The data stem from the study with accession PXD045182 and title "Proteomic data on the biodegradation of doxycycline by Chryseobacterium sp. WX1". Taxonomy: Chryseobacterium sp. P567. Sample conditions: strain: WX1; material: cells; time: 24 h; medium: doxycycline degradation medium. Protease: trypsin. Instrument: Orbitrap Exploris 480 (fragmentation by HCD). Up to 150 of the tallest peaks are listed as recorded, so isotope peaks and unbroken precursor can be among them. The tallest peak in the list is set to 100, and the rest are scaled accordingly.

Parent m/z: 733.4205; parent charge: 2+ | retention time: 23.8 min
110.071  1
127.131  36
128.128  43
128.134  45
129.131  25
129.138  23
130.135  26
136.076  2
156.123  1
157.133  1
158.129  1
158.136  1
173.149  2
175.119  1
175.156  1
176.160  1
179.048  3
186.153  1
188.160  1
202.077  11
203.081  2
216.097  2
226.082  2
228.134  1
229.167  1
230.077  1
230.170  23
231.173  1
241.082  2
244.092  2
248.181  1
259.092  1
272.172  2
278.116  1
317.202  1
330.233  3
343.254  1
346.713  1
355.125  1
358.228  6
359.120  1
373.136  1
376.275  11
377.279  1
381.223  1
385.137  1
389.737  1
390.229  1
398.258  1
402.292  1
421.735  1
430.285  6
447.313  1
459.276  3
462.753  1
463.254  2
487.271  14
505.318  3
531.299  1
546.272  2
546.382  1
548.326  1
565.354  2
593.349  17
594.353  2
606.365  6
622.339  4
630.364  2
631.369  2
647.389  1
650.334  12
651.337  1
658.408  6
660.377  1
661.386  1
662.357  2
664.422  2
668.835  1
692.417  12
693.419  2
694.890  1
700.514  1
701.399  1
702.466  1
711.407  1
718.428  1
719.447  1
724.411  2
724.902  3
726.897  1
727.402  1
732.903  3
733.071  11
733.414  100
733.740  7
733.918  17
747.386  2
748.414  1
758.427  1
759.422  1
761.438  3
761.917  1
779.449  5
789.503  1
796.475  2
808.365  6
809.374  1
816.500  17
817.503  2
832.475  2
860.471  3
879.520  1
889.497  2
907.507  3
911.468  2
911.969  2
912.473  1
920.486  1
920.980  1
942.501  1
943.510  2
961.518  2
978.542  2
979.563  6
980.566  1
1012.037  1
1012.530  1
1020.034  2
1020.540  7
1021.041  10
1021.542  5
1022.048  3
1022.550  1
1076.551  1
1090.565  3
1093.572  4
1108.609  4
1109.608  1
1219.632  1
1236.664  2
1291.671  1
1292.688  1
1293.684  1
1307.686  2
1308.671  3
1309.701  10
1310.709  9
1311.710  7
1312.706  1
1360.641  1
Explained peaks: 376.275 -> y1 +K(+229.16) | 505.318 -> y2 +E | 606.365 -> y3 +T | 719.447 -> y4 +I | 816.500 -> y5 +P | 979.563 -> y6 +Y | 1108.609 -> y7 +E | 358.228 -> b1 +(+229.16)-Q | 487.271 -> b2 +E | 650.334 -> b3 +Y | 747.386 -> b4 +P | 860.471 -> b5 +I | 961.518 -> b6 +T | 1090.565 -> b7 +E | 943.510 -> b6-H2O | 330.233 -> a1 | 459.276 -> a2 | 622.339 -> a3 | 832.475 -> a5 | 724.411 -> prec-H2O++ | 724.902 -> prec-NH3++ | 733.414 -> prec++ | 136.076 -> imm(Y) | 230.170 -> cleaved tag | 127.131 -> tag reporter | 128.128 -> tag reporter | 128.134 -> tag reporter | 129.131 -> tag reporter | 129.138 -> tag reporter | 130.135 -> tag reporter | 231.173 -> cleaved tag isotope | 377.279 -> y1 isotope | 651.337 -> b3 isotope | 733.918 -> prec++ isotope | 817.503 -> y5 isotope | 980.566 -> y6 isotope | 1109.608 -> y7 isotope
Best candidate: (+229.16)-QEYPITEK(+229.16)
Estimated probability: 99%
PTMs: a TMT 6/10/11-plex tag on the N-terminus and a TMT 6/10/11-plex tag on K8
Formula: C61[13C]8H110N12[15N]2O20
Theoretical neutral mass: 1464.8230 Da
Error: +2.4 ppm
Protein: GMC family oxidoreductase (EU348_01035, A0A411DHJ1)
Order not shown by the fragments: none